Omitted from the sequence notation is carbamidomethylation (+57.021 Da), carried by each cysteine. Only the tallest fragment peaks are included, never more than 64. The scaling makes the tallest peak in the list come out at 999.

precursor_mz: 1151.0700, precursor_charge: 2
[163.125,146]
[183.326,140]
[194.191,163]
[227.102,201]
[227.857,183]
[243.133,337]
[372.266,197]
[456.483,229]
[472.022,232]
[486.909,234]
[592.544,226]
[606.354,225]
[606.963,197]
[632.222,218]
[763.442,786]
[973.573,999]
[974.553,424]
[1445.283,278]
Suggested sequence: IELDPELNCEDPLPTLASFK - possible
Peak labels:
763.442: y7
973.573: y9
243.133: b2

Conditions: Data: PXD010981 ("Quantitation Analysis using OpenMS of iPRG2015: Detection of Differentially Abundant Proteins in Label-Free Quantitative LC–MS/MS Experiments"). The analysed material came from Saccharomyces cerevisiae. Recorded for this sample: strain: S288c (ATCC 204508); material: tryptic digest of whole cells with spiked-in protein digests; spike-in mixture: sample 1. Enzymatic digestion was performed using trypsin. How were the spectra acquired? On Q Exactive, using HCD.